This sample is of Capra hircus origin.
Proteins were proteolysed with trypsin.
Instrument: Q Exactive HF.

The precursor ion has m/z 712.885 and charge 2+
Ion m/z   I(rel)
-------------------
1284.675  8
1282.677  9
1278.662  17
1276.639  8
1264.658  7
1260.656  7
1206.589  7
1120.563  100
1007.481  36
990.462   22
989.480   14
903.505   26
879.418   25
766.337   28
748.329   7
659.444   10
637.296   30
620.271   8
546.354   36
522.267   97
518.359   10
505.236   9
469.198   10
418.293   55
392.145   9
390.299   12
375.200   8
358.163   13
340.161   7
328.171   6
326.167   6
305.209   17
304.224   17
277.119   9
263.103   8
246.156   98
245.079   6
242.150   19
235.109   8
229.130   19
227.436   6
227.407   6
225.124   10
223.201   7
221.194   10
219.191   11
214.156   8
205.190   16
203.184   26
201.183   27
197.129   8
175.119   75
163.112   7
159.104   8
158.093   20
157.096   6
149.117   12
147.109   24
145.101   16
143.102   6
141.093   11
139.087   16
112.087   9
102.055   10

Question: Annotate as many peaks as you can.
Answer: 175.119 [y1] | 246.156 [y2] | 375.200 [y3] | 522.267 [y4] | 637.296 [y5] | 766.337 [y6] | 879.418 [y7] | 1007.481 [y8] | 418.293 [b1] | 546.354 [b2] | 659.444 [b3] | 903.505 [b5] | 158.093 [y1-NH3] | 229.130 [y2-NH3] | 505.236 [y4-NH3] | 620.271 [y5-NH3] | 748.329 [y6-H2O] | 989.480 [y8-H2O] | 990.462 [y8-NH3] | 390.299 [a1] | 518.359 [a2] | 214.156 [internal QI-CO] | 235.109 [internal DF-CO] | 242.150 [internal QI] | 245.079 [internal ED] | 263.103 [internal DF] | 277.119 [internal FE] | 358.163 [internal IED] | 392.145 [internal EDF] | 102.055 [imm. E] | 112.087 [imm. R-NH3]

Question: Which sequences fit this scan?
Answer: (itraq8)-LQIEDFEAR
Estimated confidence: 0.99

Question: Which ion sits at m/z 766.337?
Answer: The annotation at m/z 766.337 is y6, which stands for the last 6 residues (EDFEAR), charge 1+.

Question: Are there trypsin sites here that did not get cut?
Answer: Zero.

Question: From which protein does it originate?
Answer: NADH dehydrogenase [ubiquinone] 1 alpha subcomplex subunit 13 (A0A8C2NYT0), residues 60 to 68 (other genes whose proteins hold it: 3).